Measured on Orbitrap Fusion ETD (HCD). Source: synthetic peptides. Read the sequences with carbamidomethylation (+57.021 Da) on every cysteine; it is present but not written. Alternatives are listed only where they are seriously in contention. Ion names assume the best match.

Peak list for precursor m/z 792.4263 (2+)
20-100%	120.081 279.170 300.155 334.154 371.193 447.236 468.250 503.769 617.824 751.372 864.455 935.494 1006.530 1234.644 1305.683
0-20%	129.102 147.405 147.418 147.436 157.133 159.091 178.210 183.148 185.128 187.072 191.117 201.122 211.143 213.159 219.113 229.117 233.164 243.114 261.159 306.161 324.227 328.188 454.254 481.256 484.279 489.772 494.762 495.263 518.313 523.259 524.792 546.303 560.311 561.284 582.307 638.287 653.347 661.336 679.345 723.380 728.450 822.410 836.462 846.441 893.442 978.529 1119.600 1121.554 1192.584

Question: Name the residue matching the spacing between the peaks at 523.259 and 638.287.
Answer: The spacing comes out at 115.028. That corresponds to aspartate (D), residue mass 115.027.

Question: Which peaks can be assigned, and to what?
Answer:
m/z 279.170: y2
m/z 523.259: b5
m/z 638.287: b6
m/z 751.372: b7
m/z 864.455: b8
m/z 935.494: b9
m/z 468.250: b9++
m/z 1006.530: b10
m/z 503.769: b10++
m/z 560.311: b11++
m/z 1234.644: b12
m/z 617.824: b12++
m/z 1305.683: b13
m/z 653.347: b13++
m/z 261.159: y2-H2O
m/z 846.441: b8-H2O
m/z 494.762: b10-H2O++
m/z 495.263: a5
m/z 723.380: a7
m/z 836.462: a8
m/z 978.529: a10
m/z 157.133: int. LA-CO
m/z 185.128: int. LA
m/z 187.072: int. DA
m/z 191.117: int. AF-CO
m/z 201.122: int. DL-CO
m/z 219.113: int. AF
m/z 229.117: int. DL
m/z 300.155: int. ALD
m/z 371.193: int. AALD
m/z 120.081: imm(F)

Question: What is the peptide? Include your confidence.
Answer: ASNLHDLLAALDAFL (99%)

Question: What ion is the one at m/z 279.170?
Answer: The signal at m/z 279.170 corresponds to y2, namely the last 2 residues (FL), charge 1+.